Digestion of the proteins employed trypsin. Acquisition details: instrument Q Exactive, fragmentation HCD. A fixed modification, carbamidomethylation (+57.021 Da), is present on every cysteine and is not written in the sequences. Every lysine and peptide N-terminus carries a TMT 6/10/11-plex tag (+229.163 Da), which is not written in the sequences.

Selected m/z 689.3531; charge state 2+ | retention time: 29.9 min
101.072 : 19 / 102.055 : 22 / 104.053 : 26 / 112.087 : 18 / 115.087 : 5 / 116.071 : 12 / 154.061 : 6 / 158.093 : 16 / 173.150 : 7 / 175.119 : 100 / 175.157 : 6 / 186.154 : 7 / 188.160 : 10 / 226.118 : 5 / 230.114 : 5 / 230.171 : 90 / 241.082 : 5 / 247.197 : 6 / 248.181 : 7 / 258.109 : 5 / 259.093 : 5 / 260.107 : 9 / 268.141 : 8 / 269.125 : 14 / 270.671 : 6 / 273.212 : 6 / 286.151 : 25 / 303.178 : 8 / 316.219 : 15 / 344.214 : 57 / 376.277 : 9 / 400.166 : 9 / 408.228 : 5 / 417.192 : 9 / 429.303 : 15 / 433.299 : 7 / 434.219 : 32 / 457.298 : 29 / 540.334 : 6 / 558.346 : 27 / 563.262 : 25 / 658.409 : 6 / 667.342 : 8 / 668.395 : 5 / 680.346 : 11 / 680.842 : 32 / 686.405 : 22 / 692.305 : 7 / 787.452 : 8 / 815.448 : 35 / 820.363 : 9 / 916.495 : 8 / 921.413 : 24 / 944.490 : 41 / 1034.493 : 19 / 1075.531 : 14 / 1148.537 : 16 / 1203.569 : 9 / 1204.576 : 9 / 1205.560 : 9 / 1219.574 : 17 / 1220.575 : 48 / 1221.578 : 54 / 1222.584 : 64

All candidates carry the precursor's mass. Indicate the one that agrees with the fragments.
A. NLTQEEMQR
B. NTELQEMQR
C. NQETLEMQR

Best fit: A
Totals of matched b and y ions: 15 for A, 10 for B and 10 for C.

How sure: confident, 99%
Peak annotations: 175.119 (y1), 230.171 (intact tag), 344.214 (b1), 944.490 (b6), 815.448 (b5), 680.842 (p-17(2+)), 434.219 (y3), 457.298 (b2), 558.346 (b3), 104.053 (imm(M)), 286.151 (y2-17), 563.262 (y4), 921.413 (y7), 686.405 (b4), 102.055 (imm(E)), 101.072 (imm(Q)), 1034.493 (y8), 112.087 (imm(R-17)), 158.093 (y1-17), 429.303 (a2), 316.219 (a1), 1075.531 (b7), 680.346 (p-18(2+)), 820.363 (y6), 417.192 (y3-17), 260.107 (internal-MQ), 916.495 (a6), 303.178 (y2), 787.452 (a5), 692.305 (y5), 658.409 (a4), 540.334 (b3-18), 259.093 (internal-EE), 258.109 (internal-QE), 241.082 (internal-EE-18), 230.114 (internal-TQ), 668.395 (b4-18)